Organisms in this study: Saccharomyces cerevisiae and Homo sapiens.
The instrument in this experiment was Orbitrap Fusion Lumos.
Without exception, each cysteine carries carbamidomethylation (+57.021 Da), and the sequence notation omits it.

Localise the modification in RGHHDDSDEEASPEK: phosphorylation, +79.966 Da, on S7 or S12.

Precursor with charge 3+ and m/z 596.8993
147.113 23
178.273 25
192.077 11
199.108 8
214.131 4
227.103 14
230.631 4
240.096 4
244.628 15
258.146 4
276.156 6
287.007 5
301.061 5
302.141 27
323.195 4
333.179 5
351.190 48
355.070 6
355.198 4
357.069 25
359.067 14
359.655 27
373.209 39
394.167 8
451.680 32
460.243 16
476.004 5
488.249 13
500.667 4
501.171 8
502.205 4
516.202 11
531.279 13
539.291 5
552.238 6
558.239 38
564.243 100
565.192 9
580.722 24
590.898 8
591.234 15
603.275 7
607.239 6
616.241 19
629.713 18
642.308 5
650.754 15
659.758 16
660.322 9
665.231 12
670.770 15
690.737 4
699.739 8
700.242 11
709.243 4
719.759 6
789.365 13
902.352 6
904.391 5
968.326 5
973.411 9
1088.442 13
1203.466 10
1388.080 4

Judged by y4 at 460.243, b10²⁺ at 629.713 and y7 at 789.365, the fit is to S7 and not to S12. RGHHDDS(ph)DEEASPEK, modified at S7.

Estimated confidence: 0.99
Assignments: 147.113 = y1; 199.108 = internal-PE-CO; 214.131 = b2; 227.103 = internal-PE; 244.628 = b4²⁺; 258.146 = y2-H2O; 276.156 = y2; 302.141 = b5²⁺; 323.195 = a3; 333.179 = b3-H2O; 351.190 = b3; 355.198 = y3-H2O; 359.655 = b6²⁺; 373.209 = y3; 394.167 = b7-H3PO4²⁺; 451.680 = b8-H3PO4²⁺; 460.243 = y4; 488.249 = b4; 500.667 = b8²⁺; 516.202 = b9-H3PO4²⁺; 531.279 = y5; 564.243 = precursor-H3PO4³⁺; 565.192 = b9²⁺; 580.722 = b10-H3PO4²⁺; 590.898 = precursor-H2O³⁺; 591.234 = precursor-H2O³⁺ isotope; 603.275 = b5; 616.241 = b11-H3PO4²⁺; 629.713 = b10²⁺; 642.308 = y6-H2O; 659.758 = b12-H3PO4²⁺; 660.322 = y6; 665.231 = b11²⁺; 670.770 = y12-H3PO4²⁺; 699.739 = b12-H2O²⁺; 700.242 = b12-H2O²⁺ isotope; 719.759 = y12²⁺; 789.365 = y7; 902.352 = b8-H3PO4; 904.391 = y8; 973.411 = y9-H3PO4; 1088.442 = y10-H3PO4; 1203.466 = y11-H3PO4